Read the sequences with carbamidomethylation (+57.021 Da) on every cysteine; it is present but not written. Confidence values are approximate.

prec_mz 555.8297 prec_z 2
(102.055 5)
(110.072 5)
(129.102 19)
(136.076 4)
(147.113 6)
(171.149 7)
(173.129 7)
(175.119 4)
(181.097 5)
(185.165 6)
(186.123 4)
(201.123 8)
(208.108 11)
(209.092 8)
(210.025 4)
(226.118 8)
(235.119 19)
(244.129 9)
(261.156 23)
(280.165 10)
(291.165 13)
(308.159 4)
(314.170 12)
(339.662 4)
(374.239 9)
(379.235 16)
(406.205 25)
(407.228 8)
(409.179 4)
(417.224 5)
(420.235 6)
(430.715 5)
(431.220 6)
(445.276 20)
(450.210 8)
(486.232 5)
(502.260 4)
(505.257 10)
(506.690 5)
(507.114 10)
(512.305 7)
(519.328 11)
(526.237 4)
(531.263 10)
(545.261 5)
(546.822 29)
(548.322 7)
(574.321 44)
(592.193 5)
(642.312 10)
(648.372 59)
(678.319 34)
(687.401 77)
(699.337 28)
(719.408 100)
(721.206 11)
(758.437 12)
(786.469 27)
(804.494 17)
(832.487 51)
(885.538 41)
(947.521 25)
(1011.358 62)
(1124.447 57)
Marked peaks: y1 147.113, y2 261.156, y3 374.239, y4 445.276, y5 574.321, y6 687.401, y7 786.469, y8 885.538, b2 226.118, y1-18 129.102, y2-17 244.129, b2-18 208.108, b2-17 209.092, b3-17 308.159, b4-17 407.228, b5-18 519.328, b6-18 648.372, b7-18 719.408, b8-18 832.487, b9-17 947.521, prec-18(2+) 546.822, int(LEA) 314.170, E immonium 102.055
Best match: QPVVLEAINK (high, 99%)
Theoretical neutral mass: 1109.6445 Da; Explained intensity: 56%; Bond coverage: 8 of 9; Protein match: Peroxisomal membrane protein 11C (PPAR00522_LOCUS6639, A0A7S0US10); Location: 79-88

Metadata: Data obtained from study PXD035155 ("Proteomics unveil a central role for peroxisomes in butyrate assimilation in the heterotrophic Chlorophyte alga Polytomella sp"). Material from Polytomella sp. SAG 198.80 was analysed. Recorded for this sample: strain: SAG 198.80; material: cells; medium: HAP medium with acetate (1 gC/L); time: exponential growth phase. Digestion protease: trypsin. MS/MS acquired on Q Exactive HF.